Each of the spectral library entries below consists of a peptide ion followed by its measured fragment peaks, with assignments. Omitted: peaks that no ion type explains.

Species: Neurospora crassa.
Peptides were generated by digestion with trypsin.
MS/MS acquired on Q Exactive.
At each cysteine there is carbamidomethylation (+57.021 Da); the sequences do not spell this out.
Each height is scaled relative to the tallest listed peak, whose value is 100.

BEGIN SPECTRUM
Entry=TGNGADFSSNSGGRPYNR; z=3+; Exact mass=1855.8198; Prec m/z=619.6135
Peak m/z;relative abundance (%);Annotation
112.087;7;R-NH3 immonium
120.082;18;F immonium
131.082;15;a2
136.076;3;Y immonium
158.093;7;y1-NH3
159.077;23;b2
172.072;16;internal GN
175.119;31;y1
229.094;4;internal GNG
235.108;10;internal FS
243.109;4;internal NGA
244.092;4;internal GAD
255.109;30;b3-H2O
263.102;7;internal DF
273.120;3;b3
312.130;7;b4-H2O
330.141;7;b4
410.215;7;y7^2
453.732;8;y8^2
510.750;4;y9^2
532.257;6;y4-NH3
549.282;27;y4
554.269;29;y10^2
597.785;59;y11^2
662.309;8;y12-H2O^2
671.320;100;y12^2
719.821;7;y13-H2O^2
720.318;7;y13-NH3^2
728.833;58;y13^2
755.838;4;y14-NH3^2
764.347;17;y14^2
792.863;40;y15^2
802.400;12;y7-NH3
841.373;3;y16-NH3^2
841.866;4;b17^2
849.885;13;y16^2
869.880;7;y17-NH3^2
878.400;6;y17^2
END SPECTRUM
How sure: 99%